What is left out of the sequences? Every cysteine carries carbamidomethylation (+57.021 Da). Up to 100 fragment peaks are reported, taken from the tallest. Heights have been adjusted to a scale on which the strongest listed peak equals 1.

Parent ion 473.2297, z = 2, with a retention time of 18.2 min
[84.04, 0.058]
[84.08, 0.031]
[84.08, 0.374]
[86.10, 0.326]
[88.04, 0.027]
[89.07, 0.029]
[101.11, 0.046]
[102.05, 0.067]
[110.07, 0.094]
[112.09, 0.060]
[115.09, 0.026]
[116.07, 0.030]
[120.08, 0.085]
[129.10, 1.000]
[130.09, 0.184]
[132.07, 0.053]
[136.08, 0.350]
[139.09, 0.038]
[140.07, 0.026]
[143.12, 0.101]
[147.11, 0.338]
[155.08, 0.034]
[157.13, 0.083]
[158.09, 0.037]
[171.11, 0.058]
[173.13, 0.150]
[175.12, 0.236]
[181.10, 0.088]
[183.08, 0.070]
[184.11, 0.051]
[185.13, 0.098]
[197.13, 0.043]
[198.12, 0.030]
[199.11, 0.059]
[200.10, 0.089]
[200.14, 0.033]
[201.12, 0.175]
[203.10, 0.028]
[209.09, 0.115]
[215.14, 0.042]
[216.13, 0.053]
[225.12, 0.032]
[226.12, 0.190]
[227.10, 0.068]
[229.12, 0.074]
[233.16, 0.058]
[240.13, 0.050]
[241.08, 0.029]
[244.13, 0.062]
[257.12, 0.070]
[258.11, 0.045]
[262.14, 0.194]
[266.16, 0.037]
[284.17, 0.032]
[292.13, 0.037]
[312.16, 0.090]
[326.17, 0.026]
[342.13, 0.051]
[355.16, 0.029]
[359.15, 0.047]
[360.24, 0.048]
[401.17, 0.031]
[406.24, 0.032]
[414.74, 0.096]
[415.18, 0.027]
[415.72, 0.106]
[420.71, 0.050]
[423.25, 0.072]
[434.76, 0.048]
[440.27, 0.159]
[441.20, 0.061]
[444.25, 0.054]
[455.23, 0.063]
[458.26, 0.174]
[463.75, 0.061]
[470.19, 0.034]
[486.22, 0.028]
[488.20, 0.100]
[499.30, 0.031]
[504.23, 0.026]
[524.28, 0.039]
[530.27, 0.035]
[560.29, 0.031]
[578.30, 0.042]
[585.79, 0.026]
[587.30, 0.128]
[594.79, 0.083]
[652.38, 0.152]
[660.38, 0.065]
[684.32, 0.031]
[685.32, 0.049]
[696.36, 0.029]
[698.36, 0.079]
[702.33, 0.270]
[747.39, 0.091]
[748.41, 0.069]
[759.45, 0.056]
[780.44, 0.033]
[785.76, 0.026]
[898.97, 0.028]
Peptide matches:
* DKDEPVDK: firm
Mods: none
Calculated monoisotopic mass: 944.4451 Da
Precursor mass error: -0.3 ppm
Share of listed intensity explained: 43%
Residues the ladder does not order: P5-V6
Peak assignments: y1-H2O at 129.10, immonium K-NH3 at 84.08, y1 at 147.11, y6 at 702.33, y2 at 262.14, b2-H2O at 226.12, y1-NH3 at 130.09, y4 at 458.26, y5 at 587.30, y7(2+) at 415.72, b4 at 488.20, int PVD at 312.16, b2-NH3 at 227.10, immonium E at 102.05, b2 at 244.13, int DEPV at 441.20, immonium E-H2O at 84.04, a2 at 216.13, b3-NH3 at 342.13, b3 at 359.15, immonium K at 101.11, b4-H2O at 470.19, b6 at 684.32, a1 at 88.04, int EPV at 326.17

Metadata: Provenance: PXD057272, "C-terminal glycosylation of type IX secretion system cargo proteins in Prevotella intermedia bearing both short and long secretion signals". Source organism: Prevotella intermedia ATCC 25611 = DSM 20706. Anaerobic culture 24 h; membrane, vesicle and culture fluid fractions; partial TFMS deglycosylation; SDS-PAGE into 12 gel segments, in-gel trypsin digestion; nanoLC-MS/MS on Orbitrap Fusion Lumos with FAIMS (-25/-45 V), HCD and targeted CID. Conditions of this sample: strain: ATCC 25611; medium: brain-heart infusion and tryptic soy broth with hemin, vitamin K and cysteine; time: 24 h growth. The proteins underwent trypsin digestion. Acquired on Orbitrap Fusion Lumos.